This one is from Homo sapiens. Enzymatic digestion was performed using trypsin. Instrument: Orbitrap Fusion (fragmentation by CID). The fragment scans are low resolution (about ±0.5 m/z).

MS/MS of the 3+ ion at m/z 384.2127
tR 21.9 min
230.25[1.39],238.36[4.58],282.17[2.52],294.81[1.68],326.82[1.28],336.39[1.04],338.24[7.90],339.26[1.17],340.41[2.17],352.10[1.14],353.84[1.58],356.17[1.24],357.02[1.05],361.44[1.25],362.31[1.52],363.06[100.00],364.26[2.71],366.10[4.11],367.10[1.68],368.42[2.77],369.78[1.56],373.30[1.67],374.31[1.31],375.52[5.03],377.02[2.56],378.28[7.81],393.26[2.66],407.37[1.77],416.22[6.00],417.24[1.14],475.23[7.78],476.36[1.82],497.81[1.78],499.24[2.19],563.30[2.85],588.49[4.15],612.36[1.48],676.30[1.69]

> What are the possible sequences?
1) (tmt)-SVM(ox)LHYR [0.99]

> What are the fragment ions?
338.24 y2; 475.23 y3; 238.36 y3 2+; 588.49 y4; 368.42 y5 2+; 416.22 b2; 563.30 b3; 417.24 b2 isotope; 476.36 y3 isotope